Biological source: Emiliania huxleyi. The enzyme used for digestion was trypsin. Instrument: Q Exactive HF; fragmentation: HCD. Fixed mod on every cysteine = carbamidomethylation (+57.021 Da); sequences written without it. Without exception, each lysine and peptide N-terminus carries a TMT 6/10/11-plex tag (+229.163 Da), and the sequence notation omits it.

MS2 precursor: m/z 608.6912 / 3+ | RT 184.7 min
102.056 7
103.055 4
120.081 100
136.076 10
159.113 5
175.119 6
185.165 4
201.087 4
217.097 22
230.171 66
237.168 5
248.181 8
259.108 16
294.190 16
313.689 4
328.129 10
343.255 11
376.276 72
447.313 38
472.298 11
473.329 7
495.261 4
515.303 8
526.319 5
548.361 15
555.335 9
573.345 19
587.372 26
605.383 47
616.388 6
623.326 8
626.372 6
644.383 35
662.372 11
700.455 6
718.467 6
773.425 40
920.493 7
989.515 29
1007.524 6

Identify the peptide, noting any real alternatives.
1. LETAEFSVLGTAK, secure

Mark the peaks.
Imm-E 102.056
Imm-F 120.081
AE internal 201.087
whole tag 230.171
y4-H2O++ 294.190
b1 343.255
y1 376.276
y2 447.313
b2 472.298
y8++ 526.319
y3 548.361
b3-H2O 555.335
b3 573.345
y4-H2O 587.372
y4 605.383
a4 616.388
b4 644.383
y5-H2O 700.455
y5 718.467
b5 773.425
b6 920.493
b7-H2O 989.515
b7 1007.524

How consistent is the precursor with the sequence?
The expected m/z is 608.6888, making the error +3.9 ppm.

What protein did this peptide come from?
Heat shock protein 60 (EMIHUDRAFT_459873, R1D6F2), residues 350 to 362.

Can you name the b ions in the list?
b1, b2, b3, b4, b5, b6 and b7.